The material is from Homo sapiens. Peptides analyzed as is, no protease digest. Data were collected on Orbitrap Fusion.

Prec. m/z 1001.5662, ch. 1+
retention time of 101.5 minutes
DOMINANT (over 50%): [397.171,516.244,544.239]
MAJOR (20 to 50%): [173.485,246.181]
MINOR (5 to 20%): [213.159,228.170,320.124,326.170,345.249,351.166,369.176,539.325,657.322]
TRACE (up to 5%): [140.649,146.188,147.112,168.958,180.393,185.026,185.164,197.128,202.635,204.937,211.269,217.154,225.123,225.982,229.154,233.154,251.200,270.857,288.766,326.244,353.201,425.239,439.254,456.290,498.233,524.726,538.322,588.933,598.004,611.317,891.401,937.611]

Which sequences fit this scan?
(pyro)-QIGDFLVKV (prob. 0.99)

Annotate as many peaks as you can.
internal LV-CO (185.164), a2 (197.128), internal LV (213.159), b2 (225.123), y2-H2O (228.170), y2 (246.181), internal GDF (320.124), y3 (345.249), a4 (369.176), b4 (397.171), a5 (516.244), b5 (544.239), b6 (657.322)

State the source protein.
Histidine--tRNA ligase, cytoplasmic (HARS1, P12081), residues 203 to 211.

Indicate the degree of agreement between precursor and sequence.
The m/z calculates to 1001.5666, so the error is -0.4 ppm.

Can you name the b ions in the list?
b2, b4, b5 and b6.

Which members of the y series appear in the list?
y2 and y3.